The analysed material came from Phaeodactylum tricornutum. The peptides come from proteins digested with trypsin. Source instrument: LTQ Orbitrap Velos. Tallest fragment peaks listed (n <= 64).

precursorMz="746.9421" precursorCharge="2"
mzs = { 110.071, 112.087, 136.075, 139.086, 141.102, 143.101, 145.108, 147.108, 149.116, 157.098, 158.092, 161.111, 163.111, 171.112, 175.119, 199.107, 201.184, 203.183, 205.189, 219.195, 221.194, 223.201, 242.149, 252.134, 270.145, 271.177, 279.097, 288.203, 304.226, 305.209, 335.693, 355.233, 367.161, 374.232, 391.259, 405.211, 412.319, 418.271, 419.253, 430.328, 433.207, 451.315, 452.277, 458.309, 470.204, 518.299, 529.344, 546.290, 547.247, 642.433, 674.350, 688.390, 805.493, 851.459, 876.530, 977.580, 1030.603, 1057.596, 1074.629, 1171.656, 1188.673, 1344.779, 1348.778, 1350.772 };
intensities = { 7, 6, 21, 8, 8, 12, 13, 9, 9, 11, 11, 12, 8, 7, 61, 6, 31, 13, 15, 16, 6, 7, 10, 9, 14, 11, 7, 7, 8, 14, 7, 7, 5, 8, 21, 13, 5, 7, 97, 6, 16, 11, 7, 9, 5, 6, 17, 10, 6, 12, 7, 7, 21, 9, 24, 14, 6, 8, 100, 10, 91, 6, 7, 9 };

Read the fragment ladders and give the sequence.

Precursor m/z 746.9421, charge 2+, neutral mass 1491.870 Da.

The y-ion series, read from the C-terminus, with a start of 19.018 (water plus a proton):
y1 175.119: +156.101 = R
y2 288.203: +113.084 = L/I
y4 458.309: +170.106 = a gap, perhaps A + V, or G + L/I
y5 529.344: +71.035 = A
y6 642.433: +113.089 = L/I
y7 805.493: +163.060 = Y
y8 876.530: +71.037 = A
y9 977.580: +101.050 = T
y10 1074.629: +97.049 = P
Gap between the last y ion and the whole peptide (MH+): 418.25 = N with the terminal +304.21

Start at 1.007 (a proton) and follow the b series from the N-terminus:
b1 419.253: +418.246 = N with the terminal +304.21
b 688.390: +269.137 = unidentified residues
b 851.459: +163.069 = Y

These steps get as far as (itraq8)-NPTAYLA(170.106 Da)LR, leaving the gaps open. L stands for leucine or isoleucine, which have the same mass.

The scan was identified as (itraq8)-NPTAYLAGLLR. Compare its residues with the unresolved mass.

170.106: GL, 170.106 by calculation
Total: 1491.872 Da calculated, 1491.870 Da from the precursor.

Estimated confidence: confident
Assigned peaks: [(112.09, "imm. R-NH3"), (136.08, "imm. Y"), (158.09, "y1-NH3"), (171.11, "int. GL"), (175.12, "y1"), (199.11, "int. PT"), (242.15, "int. LAG"), (252.13, "int. PTA-H2O"), (270.15, "int. PTA"), (271.18, "y2-NH3"), (288.20, "y2"), (355.23, "int. LAGL"), (391.26, "a1"), (405.21, "int. YLAG"), (419.25, "b1"), (433.21, "int. PTAY"), (458.31, "y4"), (529.34, "y5"), (546.29, "int. PTAYL"), (642.43, "y6"), (688.39, "b4"), (805.49, "y7"), (851.46, "b5"), (876.53, "y8"), (977.58, "y9"), (1057.60, "y10-NH3"), (1074.63, "y10")]